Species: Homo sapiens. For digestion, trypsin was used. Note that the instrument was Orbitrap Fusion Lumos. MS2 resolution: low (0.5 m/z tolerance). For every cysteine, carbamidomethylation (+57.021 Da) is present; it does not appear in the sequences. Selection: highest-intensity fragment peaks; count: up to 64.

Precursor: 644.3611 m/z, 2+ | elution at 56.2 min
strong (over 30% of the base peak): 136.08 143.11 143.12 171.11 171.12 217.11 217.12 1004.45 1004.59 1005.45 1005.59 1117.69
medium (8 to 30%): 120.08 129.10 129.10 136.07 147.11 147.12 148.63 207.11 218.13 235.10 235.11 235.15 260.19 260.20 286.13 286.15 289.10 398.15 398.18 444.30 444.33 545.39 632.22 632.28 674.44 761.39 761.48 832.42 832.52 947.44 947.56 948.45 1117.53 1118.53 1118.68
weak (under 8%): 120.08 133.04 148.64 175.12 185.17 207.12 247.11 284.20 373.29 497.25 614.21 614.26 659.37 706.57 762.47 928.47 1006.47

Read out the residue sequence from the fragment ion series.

For precursor m/z 644.3611 and charge 2+: neutral mass 1286.708 Da.

The y series is read from the C-terminus and starts from water plus a proton (19.018):
y1 147.12: +128.10 = K/Q
y2 260.20: +113.08 = L/I
y3 373.29: +113.09 = L/I
y4 444.33: +71.04 = A
y5 545.39: +101.06 = T
y6 674.44: +129.05 = E
y7 761.48: +87.04 = S
y8 832.42: +70.94 = A
y9 947.56: +115.14 = D
y10 1004.59: +57.03 = G
y11 1117.69: +113.10 = L/I
Last y ion to MH+: 170.02 = a gap consistent with A + V, or G + L/I

Series: b; read from: N-terminus; start: a proton (1.007):
b2 171.12: +170.11 = a gap consistent with A + V, or G + L/I
b3 284.20: +113.08 = L/I
b? 614.26: +330.06 = a stretch of undetermined residues

From these steps alone: <gap 170.11>LGDASETALL(K/Q). Read L as L or I.

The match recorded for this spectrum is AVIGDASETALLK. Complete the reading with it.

170.11: AV, 170.106 by calculation
The whole peptide comes to 1286.708 Da, against 1286.708 measured.

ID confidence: 0.99
Peak annotations: y1 (147.12), y2 (260.20), y3 (373.29), y4 (444.33), y5 (545.39), y6 (674.44), y7 (761.48), y8 (832.42), y9 (947.56), y10 (1004.59), y11 (1117.69), b2 (171.12), b3 (284.20), b7 (614.26), y1-H2O (129.10), a2 (143.12), y7 iso1 (762.47), y9 iso1 (948.45), y10 iso1 (1005.45), y11 iso1 (1118.53)